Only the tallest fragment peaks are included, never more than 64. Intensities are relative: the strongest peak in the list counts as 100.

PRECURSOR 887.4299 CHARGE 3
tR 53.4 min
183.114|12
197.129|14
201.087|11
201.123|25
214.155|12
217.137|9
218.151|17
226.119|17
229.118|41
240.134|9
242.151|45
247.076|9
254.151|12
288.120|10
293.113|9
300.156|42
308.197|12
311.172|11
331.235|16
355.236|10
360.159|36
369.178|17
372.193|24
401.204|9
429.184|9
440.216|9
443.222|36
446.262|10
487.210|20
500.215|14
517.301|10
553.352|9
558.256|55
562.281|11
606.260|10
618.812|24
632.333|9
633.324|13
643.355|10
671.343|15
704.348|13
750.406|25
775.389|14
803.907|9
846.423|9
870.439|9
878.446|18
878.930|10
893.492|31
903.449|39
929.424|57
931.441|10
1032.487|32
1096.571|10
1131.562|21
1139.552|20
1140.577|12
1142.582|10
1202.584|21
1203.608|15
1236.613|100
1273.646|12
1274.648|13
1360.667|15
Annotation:
a2+	201.123
b2+	229.118
int TGE	288.120
int GEL	300.156
int LPP	308.197
b3+	360.159
int TGEL	401.204
y4+	487.210
y5-H2O+	606.260
y11++	618.812
y8+	929.424
y10+	1139.552
y11+	1236.613
Shortlist:
  IDMLSAYETTGELPPIPAHHPQQD (0.90)
Formula: C117H178N30O39S
Precursor error: +3.4 ppm
Share of listed intensity explained: 33%
Backbone bonds with an ion: 6 of 23
Order not shown by the fragments: I1-D2, L4-L13, P15-I16, P17-H20, P21-D24

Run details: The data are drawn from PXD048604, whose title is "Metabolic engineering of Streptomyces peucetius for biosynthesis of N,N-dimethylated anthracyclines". The sample derives from Streptomyces peucetius subsp. caesius. Cleavage enzyme: trypsin. These are HCD spectra acquired on Q Exactive HF.